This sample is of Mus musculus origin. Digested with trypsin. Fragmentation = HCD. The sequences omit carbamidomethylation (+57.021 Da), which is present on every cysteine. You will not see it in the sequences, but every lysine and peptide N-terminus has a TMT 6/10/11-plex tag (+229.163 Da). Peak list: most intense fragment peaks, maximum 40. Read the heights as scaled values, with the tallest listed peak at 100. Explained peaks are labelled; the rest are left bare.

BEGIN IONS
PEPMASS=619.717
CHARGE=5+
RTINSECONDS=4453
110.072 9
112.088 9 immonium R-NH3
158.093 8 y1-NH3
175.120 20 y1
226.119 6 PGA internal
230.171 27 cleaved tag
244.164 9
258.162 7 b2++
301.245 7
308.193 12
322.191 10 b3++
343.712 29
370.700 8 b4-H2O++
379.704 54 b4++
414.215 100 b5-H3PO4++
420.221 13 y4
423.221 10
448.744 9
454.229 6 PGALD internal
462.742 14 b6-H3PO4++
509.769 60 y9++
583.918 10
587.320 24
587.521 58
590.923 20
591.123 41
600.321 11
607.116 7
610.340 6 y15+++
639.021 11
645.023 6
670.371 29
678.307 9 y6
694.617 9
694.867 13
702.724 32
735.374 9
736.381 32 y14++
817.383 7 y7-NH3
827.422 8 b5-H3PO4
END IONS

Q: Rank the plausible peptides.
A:
1) REQDS(+79.97)PPM(+15.99)KPGALDAIREETGSR, confident, 99%